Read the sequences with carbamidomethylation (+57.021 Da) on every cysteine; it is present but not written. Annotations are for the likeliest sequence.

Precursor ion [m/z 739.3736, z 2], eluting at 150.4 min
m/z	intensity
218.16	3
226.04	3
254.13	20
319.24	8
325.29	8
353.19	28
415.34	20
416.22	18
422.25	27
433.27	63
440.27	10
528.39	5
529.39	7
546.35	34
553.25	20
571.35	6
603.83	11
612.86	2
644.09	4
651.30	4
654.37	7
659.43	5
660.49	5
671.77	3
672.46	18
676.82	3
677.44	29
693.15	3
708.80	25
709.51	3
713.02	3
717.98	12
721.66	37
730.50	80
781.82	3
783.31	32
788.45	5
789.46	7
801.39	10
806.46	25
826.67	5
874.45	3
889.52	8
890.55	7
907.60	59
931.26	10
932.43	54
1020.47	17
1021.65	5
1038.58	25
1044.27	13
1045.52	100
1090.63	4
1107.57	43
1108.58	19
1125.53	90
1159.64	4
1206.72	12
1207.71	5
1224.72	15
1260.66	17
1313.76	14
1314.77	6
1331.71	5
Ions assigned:
1045.52: b9
1125.53: y10
730.50: precursor-H2O²⁺
433.27: y4
907.60: y8
932.43: b8
546.35: y5
677.44: y6
353.19: b3
422.25: b4-H2O
1038.58: y9
806.46: y7
254.13: b2
415.34: y4-H2O
553.25: b5-H2O
672.46: b6
1260.66: b11
1020.47: y9-H2O
1224.72: y11
1313.76: b12-H2O
1206.72: y11-H2O
603.83: y11-H2O²⁺
440.27: b4
801.39: b7
325.29: a3
889.52: y8-H2O
319.24: y3
529.39: y5-NH3
654.37: b6-H2O
789.46: y7-NH3
571.35: b5
1021.65: y9-H2O 13C
788.45: y7-H2O
659.43: y6-H2O
1331.71: b12
528.39: y5-H2O
1159.64: b10
218.16: y2
612.86: y11²⁺
Leading candidate: (carb)-PLVSMTEMLNTAK
Match probability: 90%
PTMs: carbamylation on the N-terminus
Elemental formula: C62H108N16O21S2
Protein match: Probable fructose-bisphosphate aldolase (fbaA, P13243)
Order not fixed by the main ion series: P1-L2

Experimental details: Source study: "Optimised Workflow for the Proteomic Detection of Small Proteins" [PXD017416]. The sample comes from Bacillus subtilis subsp. subtilis str. 168. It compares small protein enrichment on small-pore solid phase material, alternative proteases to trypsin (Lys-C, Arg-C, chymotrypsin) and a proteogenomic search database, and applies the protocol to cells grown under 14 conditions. Conditions of this sample: strain: 168 trp+; material: cells; extract: Lys-C digest; method: LTQ Orbitrap Elite, CID. Proteolysis was carried out with trypsin. Spectra were acquired by CID fragmentation. Fragment m/z values are accurate only to about 0.5.